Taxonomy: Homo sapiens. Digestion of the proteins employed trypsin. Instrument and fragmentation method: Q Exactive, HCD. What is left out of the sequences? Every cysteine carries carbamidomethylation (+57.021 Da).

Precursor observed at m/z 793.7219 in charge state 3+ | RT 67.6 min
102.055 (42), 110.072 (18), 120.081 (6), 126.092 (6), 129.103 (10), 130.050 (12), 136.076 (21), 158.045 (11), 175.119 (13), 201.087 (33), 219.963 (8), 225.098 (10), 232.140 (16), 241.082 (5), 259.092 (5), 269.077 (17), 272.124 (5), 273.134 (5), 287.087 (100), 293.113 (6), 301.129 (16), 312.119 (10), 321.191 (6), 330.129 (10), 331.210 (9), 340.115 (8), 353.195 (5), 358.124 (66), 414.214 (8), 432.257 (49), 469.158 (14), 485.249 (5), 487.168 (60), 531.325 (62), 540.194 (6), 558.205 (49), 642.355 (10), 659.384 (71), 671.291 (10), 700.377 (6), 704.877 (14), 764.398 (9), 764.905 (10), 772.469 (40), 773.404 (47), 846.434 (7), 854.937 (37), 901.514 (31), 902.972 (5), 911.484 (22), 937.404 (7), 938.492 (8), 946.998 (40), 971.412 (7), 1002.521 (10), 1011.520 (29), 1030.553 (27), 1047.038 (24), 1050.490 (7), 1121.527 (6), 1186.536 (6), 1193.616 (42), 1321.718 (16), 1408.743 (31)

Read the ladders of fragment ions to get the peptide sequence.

Given a precursor m/z of 793.7219 and a charge of 3+, the neutral mass equals 2378.144 Da.

In the y series, reading runs from the C-terminus and begins at water plus a proton (19.018):
y1 175.119: +156.101 = R
y2 232.140: +57.021 = G
y3 331.210: +99.070 = V
y4 432.257: +101.047 = T
y5 531.325: +99.068 = V
y6 659.384: +128.059 = Q
y7 772.469: +113.085 = L/I
y8 901.514: +129.045 = E
y9 1030.553: +129.039 = E
y10 1193.616: +163.063 = Y
y11 1321.718: +128.102 = K
y12 1408.743: +87.025 = S
From: last y ion; to: whole peptide (MH+); difference: 970.41 = a gap, not read here

We read the b series from the N-terminus, starting from a proton (1.007):
b1 158.045: +157.038 = E with the terminal +27.99
b2 287.087: +129.042 = E
b3 358.124: +71.037 = A
b4 487.168: +129.044 = E
b5 558.205: +71.037 = A
b6 671.291: +113.086 = L/I
b8 971.412: +300.121 = possibly H + Y, or N + W
b10 1186.536: +215.124 = possibly K + S

Partial sequence: (+27.99)-EEAEAL[300.121 Da]SKYEELQVTVGR. Read L as L or I.

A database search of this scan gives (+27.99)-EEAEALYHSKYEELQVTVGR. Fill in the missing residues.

YH weighs 300.122, for the gap of 300.121.
Calculated mass 2378.139 Da; observed 2378.144 Da.

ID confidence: fairly confident, 90%
Fragment ions: {"b2": 287.087, "y6": 659.384, "b3": 358.124, "y5": 531.325, "b4": 487.168, "y4": 432.257, "b5": 558.205, "y13^2": 773.404, "immonium E": 102.055, "y10": 1193.616, "y7": 772.469, "y16^2": 946.998, "y14^2": 854.937, "int. EA": 201.087, "y12": 1408.743, "y8": 901.514, "y17^2": 1011.520, "y9": 1030.553, "y18^2": 1047.038, "y15^2": 911.484, "immonium Y": 136.076, "immonium H": 110.072, "b2-H2O": 269.077, "y11": 1321.718, "y2": 232.140, "int. YH": 301.129, "y12^2": 704.877, "b4-H2O": 469.158, "y1": 175.119, "a1": 130.050, "b1": 158.045, "y17-H2O^2": 1002.521, "y13-H2O^2+i": 764.905, "y6-NH3": 642.355, "int. HS": 225.098, "a3": 330.129, "b6": 671.291, "y3": 331.210, "y13-H2O^2": 764.398, "int. LYH": 414.214, "b3-H2O": 340.115, "y16-NH3^2": 938.492, "b8": 971.412, "b10": 1186.536, "int. YE": 293.113, "b5-H2O": 540.194, "y6-H2O^2": 321.191, "int. YH-CO": 273.134, "int. AEA": 272.124, "a2": 259.092, "y15-NH3^2": 902.972, "int. ALYH": 485.249, "int. HSK": 353.195}